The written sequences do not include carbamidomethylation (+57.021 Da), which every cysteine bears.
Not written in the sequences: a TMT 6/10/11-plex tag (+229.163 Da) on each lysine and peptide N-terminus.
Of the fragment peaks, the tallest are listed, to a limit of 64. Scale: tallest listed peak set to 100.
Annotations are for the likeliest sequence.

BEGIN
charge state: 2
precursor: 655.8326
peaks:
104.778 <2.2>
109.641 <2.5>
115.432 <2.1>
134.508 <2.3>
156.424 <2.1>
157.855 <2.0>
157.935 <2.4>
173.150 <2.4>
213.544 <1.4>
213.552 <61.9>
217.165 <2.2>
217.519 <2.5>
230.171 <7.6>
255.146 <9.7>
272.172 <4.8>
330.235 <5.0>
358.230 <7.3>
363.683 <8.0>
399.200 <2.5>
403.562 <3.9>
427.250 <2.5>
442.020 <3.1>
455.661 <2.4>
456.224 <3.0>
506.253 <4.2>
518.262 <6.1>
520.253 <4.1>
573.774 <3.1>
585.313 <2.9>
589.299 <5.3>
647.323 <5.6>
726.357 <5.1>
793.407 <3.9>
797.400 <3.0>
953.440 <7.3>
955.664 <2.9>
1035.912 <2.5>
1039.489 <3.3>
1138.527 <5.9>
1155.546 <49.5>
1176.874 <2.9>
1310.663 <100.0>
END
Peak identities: 272.172: y2, 585.313: y6, 793.407: y8, 953.440: y9, 358.230: b1, 518.262: b2, 589.299: b3, 726.357: b4, 797.400: b5, 399.200: b5^2, 456.224: b7^2, 1039.489: b8, 520.253: b8^2, 255.146: y2-NH3, 330.235: a1, 647.323: p-NH3^2, 1310.663: p, 230.171: intact tag
Best hit: QCAHAGGQPR
ID confidence: almost certain
Also possible: n/a
Molecular formula: C50[13C]4H88N19[15N]O16S; Precursor mass error: -0.5 ppm; Explained intensity: 51%; Cleavages seen: 7 of 9; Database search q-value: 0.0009; Measured neutral mass: 1309.651 Da

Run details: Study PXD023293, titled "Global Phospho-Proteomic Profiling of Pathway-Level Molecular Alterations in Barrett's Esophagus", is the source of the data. In terms of species, the sample is from Homo sapiens. Digested with trypsin. Acquired on Q Exactive HF-X. Fragment m/z values are singly charged equivalents where a charge could be assigned, and as recorded otherwise.